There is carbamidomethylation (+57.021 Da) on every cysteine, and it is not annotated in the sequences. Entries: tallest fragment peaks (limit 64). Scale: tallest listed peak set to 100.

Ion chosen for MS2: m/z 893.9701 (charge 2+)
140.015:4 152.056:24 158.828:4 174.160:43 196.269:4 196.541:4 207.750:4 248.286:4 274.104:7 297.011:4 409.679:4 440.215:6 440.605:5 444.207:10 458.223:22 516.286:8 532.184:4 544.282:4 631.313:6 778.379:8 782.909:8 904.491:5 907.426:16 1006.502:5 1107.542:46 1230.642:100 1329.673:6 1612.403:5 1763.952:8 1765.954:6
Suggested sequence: SGEIAVPQTPFQQLGSK
Match probability: 0.90
Modified residues: none; Formula: C79H127N21O26; Calculated mass: 1785.9261 Da; Precursor mass error: -0.3 ppm; Intensity explained: 37%; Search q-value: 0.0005; Protein's organism: Caenorhabditis elegans; Neutral mass: 1785.926 Da; Residues the ladder does not order: S1-E3, I4-A5, P7-T9, P10-K17
Ions assigned:
274.104  b3
440.215  b5-H2O
458.223  b5
904.491  y8
1230.642  y11

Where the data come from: This one is from Caenorhabditis elegans. Recorded for this sample: material: whole worm lysate, RNA bait pulldown; time: gravid adult; medium: NGM plates with E. coli HB101. Proteolytic enzyme: trypsin. Acquired on Q Exactive. These are deconvoluted peaks, so an ion of higher charge, the precursor included, can appear at its 1+ m/z.